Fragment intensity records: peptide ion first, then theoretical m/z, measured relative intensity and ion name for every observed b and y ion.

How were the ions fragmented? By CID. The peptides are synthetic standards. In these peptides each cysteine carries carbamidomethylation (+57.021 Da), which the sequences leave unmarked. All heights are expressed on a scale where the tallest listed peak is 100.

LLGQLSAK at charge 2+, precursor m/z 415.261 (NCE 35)
147.113 1 (y1+)
218.150 2 (y2+)
227.175 22 (b2+)
284.197 1 (b3+)
302.177 1 (y6++)
305.182 2 (y3+)
358.719 2 (y7++)
525.340 1 (b5+)
546.325 1 (y5+)
603.346 100 (y6+)
612.372 1 (b6+)
683.409 2 (b7+)
716.430 7 (y7+)

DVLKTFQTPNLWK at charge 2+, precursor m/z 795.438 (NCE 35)
328.187 7 (b3+)
333.192 12 (y2+)
446.276 3 (y3+)
456.282 5 (b4+)
467.256 1 (b8++)
517.277 1 (y8++)
557.329 15 (b5+)
560.319 2 (y4+)
572.803 1 (b10++)
629.346 4 (b11++)
631.848 47 (y10++)
657.372 43 (y5+)
688.390 45 (y11++)
704.398 7 (b6+)
722.385 7 (b12++)
737.924 21 (y12++)
758.420 34 (y6+)
832.456 9 (b7+)
886.478 19 (y7+)
933.504 12 (b8+)
1030.557 1 (b9+)
1033.547 53 (y8+)
1134.594 100 (y9+)
1144.600 4 (b10+)
1257.684 15 (b11+)
1262.689 14 (y10+)
1375.773 2 (y11+)
1443.763 6 (b12+)

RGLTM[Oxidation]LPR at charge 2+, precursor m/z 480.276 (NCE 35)
175.119 16 (y1+)
214.130 2 (b2+)
214.634 2 (b4++)
266.649 1 (y4++)
272.172 14 (y2+)
288.152 2 (b5++)
317.173 1 (y5++)
327.214 3 (b3+)
373.715 2 (y6++)
385.256 13 (y3+)
393.221 2 (b7++)
402.226 1 (y7++)
428.262 4 (b4+)
532.291 5 (y4+)
575.297 13 (b5+)
633.339 7 (y5+)
688.381 100 (b6+)
746.423 5 (y6+)
785.434 14 (b7+)
803.444 60 (y7+)

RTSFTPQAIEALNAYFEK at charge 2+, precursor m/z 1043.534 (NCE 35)
345.188 2 (b3+)
423.224 23 (y3+)
492.257 6 (b4+)
566.293 6 (b10++)
586.287 26 (y4+)
593.304 28 (b5+)
599.311 2 (y10++)
601.812 14 (b11++)
657.324 28 (y5+)
658.354 7 (b12++)
690.357 3 (b6+)
715.375 4 (b13++)
747.385 2 (y13++)
750.894 51 (b14++)
771.367 33 (y6+)
797.909 5 (y14++)
818.416 28 (b7+)
832.426 7 (b15++)
871.443 5 (y15++)
884.451 27 (y7+)
889.453 31 (b8+)
905.960 11 (b16++)
955.488 44 (y8+)
965.483 6 (y17++)
970.481 10 (b17++)
1002.537 100 (b9+)
1084.531 43 (y9+)
1131.579 82 (b10+)
1197.615 22 (y10+)
1202.616 42 (b11+)
1268.652 17 (y11+)
1315.700 69 (b12+)
1429.743 51 (b13+)
1493.763 45 (y13+)
1500.781 68 (b14+)
1594.811 11 (y14+)
1663.844 78 (b15+)
1741.880 4 (y15+)
1810.912 48 (b16+)
1828.912 3 (y16+)
1929.959 4 (y17+)
1939.955 28 (b17+)

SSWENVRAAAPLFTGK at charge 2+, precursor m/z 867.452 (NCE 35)
305.182 10 (y3+)
361.151 1 (b3+)
438.253 1 (y9++)
452.250 16 (y4+)
501.244 1 (b9++)
516.303 2 (y10++)
536.762 1 (b10++)
565.334 2 (y5+)
585.289 4 (b11++)
604.236 1 (b5+)
622.859 9 (y12++)
641.831 2 (b12++)
662.387 63 (y6+)
687.380 7 (y13++)
703.305 5 (b6+)
715.365 7 (b13++)
733.424 23 (y7+)
765.889 2 (b14++)
780.420 13 (y14++)
794.399 4 (b15++)
804.461 9 (y8+)
823.936 6 (y15++)
859.406 16 (b7+)
875.499 5 (y9+)
930.443 5 (b8+)
1001.480 25 (b9+)
1031.600 9 (y10+)
1072.517 100 (b10+)
1130.668 4 (y11+)
1169.570 2 (b11+)
1244.711 3 (y12+)
1282.654 25 (b12+)
1373.754 2 (y13+)
1429.722 26 (b13+)
1530.770 15 (b14+)
1559.833 1 (y14+)
1587.791 6 (b15+)

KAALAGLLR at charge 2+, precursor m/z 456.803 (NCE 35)
175.119 11 (y1+)
200.139 8 (b2+)
228.152 1 (b5++)
265.176 1 (y5++)
271.176 8 (b3+)
288.203 4 (y2+)
313.205 2 (b7++)
357.237 1 (y7++)
369.747 1 (b8++)
384.261 21 (b4+)
401.287 4 (y3+)
512.319 2 (b6+)
529.346 63 (y5+)
625.403 4 (b7+)
642.430 30 (y6+)
713.467 79 (y7+)
738.487 7 (b8+)
784.504 100 (y8+)

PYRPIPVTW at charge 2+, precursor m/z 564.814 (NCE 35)
205.097 25 (y1+)
257.642 1 (b4++)
261.123 1 (b2+)
306.145 75 (y2+)
314.184 1 (b5++)
362.711 4 (b6++)
405.213 1 (y3+)
412.245 7 (b7++)
417.224 25 (b3+)
462.769 60 (b8++)
502.266 66 (y4+)
514.277 1 (b4+)
516.287 1 (y8++)
615.350 1 (y5+)
627.361 92 (b5+)
712.403 19 (y6+)
724.414 2 (b6+)
823.482 100 (b7+)
868.504 3 (y7+)
924.530 63 (b8+)
1031.567 1 (y8+)

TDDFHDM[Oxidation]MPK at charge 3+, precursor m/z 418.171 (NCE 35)
147.113 3 (y1+)
188.107 1 (y3++)
217.082 10 (b2+)
244.166 2 (y2+)
308.622 3 (b5++)
319.138 1 (y5++)
332.109 6 (b3+)
366.135 3 (b6++)
375.206 4 (y3+)
387.667 10 (y6++)
439.653 1 (b7++)
461.202 26 (y7++)
479.177 1 (b4+)
518.715 100 (y8++)
522.241 5 (y4+)
553.700 3 (b9++)
576.228 62 (y9++)
616.236 1 (b5+)
637.268 4 (y5+)
731.263 1 (b6+)
774.327 1 (y6+)
878.299 1 (b7+)
921.396 1 (y7+)
1009.339 1 (b8+)